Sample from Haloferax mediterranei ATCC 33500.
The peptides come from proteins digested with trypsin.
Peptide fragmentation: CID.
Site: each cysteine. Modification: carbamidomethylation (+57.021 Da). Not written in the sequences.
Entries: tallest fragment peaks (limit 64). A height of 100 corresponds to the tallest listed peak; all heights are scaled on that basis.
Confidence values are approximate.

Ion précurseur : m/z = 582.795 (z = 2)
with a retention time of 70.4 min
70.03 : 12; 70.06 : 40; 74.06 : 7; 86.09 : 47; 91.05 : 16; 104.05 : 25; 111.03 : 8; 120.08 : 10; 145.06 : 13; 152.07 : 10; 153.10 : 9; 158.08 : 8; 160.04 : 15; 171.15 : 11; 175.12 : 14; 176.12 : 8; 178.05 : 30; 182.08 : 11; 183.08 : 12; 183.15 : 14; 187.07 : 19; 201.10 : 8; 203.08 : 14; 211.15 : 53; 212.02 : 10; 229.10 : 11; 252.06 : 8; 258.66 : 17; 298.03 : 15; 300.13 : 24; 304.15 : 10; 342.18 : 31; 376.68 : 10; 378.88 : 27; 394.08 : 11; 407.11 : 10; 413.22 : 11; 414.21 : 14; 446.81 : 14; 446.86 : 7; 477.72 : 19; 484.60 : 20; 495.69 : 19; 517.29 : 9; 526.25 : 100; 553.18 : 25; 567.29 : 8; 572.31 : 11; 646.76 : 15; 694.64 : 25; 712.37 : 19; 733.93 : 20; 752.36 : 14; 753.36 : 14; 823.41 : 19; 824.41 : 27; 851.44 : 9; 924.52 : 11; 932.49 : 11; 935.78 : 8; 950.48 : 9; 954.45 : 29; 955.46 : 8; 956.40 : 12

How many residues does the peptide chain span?
9 amino acid residues.

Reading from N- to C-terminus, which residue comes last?
R, that is, arginine.

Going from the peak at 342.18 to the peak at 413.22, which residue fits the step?
Observed difference: 71.04. Matching residue: alanine (A). Residue mass: 71.04.

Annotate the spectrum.
y8++ 526.25
b2 211.15
immonium L/I 86.09
immonium P 70.06
b3 342.18
y7 954.45
immonium M 104.05
int. PMA 300.13
y6 823.41
y7++ 477.72
a2 183.15
y5 752.36
y1 175.12
b4 413.22

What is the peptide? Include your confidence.
LPMAWYVER
Estimated confidence: 99%

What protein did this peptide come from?
Dolichyl-phosphate-mannose-protein mannosyltransferase (HFX_1543, I3R4U0), residues 478 to 486.

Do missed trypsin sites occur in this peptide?
Count: 0.

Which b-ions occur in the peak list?
b2, b3 and b4.